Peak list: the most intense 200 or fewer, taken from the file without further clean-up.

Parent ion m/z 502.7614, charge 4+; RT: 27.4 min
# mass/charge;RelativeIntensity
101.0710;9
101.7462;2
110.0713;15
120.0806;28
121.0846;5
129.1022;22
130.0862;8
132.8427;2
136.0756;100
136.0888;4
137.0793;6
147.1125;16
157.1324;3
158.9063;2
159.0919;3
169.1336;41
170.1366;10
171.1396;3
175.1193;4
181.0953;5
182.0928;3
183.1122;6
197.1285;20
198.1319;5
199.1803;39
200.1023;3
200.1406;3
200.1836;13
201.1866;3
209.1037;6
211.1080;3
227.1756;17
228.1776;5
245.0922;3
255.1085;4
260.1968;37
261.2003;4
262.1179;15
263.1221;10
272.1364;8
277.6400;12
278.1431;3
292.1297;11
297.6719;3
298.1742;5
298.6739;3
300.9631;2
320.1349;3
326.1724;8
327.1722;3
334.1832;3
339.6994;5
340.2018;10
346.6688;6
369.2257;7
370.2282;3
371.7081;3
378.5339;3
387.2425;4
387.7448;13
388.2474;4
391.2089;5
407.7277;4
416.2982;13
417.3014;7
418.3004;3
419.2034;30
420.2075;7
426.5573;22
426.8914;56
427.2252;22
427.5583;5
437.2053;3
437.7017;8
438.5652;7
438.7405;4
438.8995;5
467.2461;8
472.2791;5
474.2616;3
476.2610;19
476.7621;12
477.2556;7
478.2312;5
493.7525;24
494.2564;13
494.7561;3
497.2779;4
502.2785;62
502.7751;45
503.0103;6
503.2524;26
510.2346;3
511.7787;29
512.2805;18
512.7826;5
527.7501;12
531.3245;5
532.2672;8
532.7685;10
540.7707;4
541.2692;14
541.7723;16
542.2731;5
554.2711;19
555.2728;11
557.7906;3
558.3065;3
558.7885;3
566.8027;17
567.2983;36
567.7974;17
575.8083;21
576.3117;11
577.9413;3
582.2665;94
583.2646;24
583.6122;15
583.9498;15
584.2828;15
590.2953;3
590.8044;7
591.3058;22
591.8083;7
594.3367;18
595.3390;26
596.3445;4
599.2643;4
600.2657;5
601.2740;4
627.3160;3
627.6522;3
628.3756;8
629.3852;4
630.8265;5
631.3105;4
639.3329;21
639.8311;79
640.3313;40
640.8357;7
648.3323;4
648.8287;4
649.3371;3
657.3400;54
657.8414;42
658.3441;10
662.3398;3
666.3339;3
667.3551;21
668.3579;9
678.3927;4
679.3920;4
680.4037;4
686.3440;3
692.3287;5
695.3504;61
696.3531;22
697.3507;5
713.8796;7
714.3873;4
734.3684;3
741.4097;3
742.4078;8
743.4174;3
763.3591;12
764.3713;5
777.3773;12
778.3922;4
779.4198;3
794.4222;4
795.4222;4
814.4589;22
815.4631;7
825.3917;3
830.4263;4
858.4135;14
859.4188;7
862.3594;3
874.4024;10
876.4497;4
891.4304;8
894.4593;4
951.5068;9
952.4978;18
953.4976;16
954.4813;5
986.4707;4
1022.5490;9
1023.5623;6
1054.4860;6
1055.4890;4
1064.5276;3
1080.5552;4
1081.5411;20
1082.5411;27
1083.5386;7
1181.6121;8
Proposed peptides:
#1 DRFYIYQAHWRPDLK	99%
Formula: C95H134N26O23
Intensity explained: 46%
Bond coverage: 12 of 14
From protein: Glycoside hydrolase family 2 sugar binding (Amuc_0290, B2UMS6)
Organism: Akkermansia muciniphila
Observed mass: 2007.016 Da
Residues whose order the peaks leave open: D1-R2, P12-D13
Annotated peaks:
147.11,y1+
260.20,y2+
472.28,y4+
628.38,y5+
814.46,y6+
407.73,y6++
951.51,y7+
476.26,y7++
1022.55,y8+
511.78,y8++
575.81,y9++
657.34,y10++
438.57,y10+++
713.88,y11++
795.42,y12++
272.14,b2+
419.20,b3+
582.27,b4+
695.35,b5+
858.41,b6+
986.47,b7+
583.61,b13+++
129.10,y1-H2O+
130.09,y1-NH3+
566.80,y9-H2O++
567.30,y9-NH3++
648.33,y10-H2O++
255.11,b2-NH3+
391.21,a3+
554.27,a4+
667.36,a5+
200.10,int QA
209.10,int AH
292.13,int YQ
326.17,int PDL
101.07,imm Q
110.07,imm H
120.08,imm F
136.08,imm Y
159.09,imm W
121.08,imm F M+1
137.08,imm Y M+1
261.20,y2+ M+1
327.17,int PDL M+1
420.21,b3+ M+1
438.90,y10+++ M+1
476.76,y7++ M+1
512.28,y8++ M+1
512.78,y8++ M+2
555.27,a4+ M+1
567.80,y9-NH3++ M+1
576.31,y9++ M+1
583.26,b4+ M+1
583.95,b13+++ M+1
584.28,b13+++ M+2
648.83,y10-H2O++ M+1
657.84,y10++ M+1
658.34,y10++ M+2
668.36,a5+ M+1
696.35,b5+ M+1
697.35,b5+ M+2
714.39,y11++ M+1
815.46,y6+ M+1
859.42,b6+ M+1

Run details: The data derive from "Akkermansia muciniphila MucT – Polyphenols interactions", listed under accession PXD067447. The biological material was derived from Akkermansia muciniphila ATCC BAA-835. Sample details: strain: MucT (ATCC BAA-835); material: cells; medium: basal medium; treatment: vehicle control; time: 21 h. Digested with trypsin. Mass spectrometer: Orbitrap Exploris 480. Fragmentation method: HCD.